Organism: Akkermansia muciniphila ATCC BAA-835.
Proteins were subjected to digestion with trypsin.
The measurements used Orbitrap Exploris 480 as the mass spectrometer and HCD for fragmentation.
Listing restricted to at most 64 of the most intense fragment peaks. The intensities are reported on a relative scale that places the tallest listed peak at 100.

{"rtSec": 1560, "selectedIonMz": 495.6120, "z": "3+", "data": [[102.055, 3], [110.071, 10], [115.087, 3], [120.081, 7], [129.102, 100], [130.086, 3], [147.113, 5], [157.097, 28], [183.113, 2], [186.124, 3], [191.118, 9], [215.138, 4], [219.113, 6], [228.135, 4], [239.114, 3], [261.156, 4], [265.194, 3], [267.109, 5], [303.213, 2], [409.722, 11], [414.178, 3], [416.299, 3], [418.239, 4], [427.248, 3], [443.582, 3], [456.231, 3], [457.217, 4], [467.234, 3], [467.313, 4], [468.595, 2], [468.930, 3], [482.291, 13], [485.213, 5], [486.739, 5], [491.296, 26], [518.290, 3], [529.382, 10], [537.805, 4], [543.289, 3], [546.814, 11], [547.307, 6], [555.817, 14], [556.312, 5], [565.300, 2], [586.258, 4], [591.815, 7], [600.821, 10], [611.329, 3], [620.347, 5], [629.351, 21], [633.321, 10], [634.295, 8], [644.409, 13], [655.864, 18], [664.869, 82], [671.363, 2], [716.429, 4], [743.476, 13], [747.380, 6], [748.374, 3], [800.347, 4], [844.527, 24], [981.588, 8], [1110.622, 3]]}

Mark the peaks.
147.113 is y1 +K, 303.213 is y2 +R, 416.299 is y3 +L, 529.382 is y4 +L, 265.194 is y4 2+, 644.409 is y5 +D, 743.476 is y6 +V, 844.527 is y7 +T, 981.588 is y8 +H, 491.296 is y8 2+, 1110.622 is y9 +E, 555.817 is y9 2+, 629.351 is y10 2+ +F, 664.869 is y11 2+ +A, 443.582 is y11 3+, 157.097 is b2 +GV, 228.135 is b3 +A, 591.815 is b11 2+, 130.086 is y1-NH3, 482.291 is y8-H2O 2+, 546.814 is y9-H2O 2+, 547.307 is y9-NH3 2+, 620.347 is y10-H2O 2+, 655.864 is y11-H2O 2+, 129.102 is a2, 191.118 is internal AF-CO, 219.113 is internal AF, 239.114 is internal HT, 267.109 is internal EH, 414.178 is internal FEH, 485.213 is internal AFEH, 102.055 is imm(E), 110.071 is imm(H), 120.081 is imm(F)

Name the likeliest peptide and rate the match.
GVAFEHTVDLLRK
Est. probability: 0.99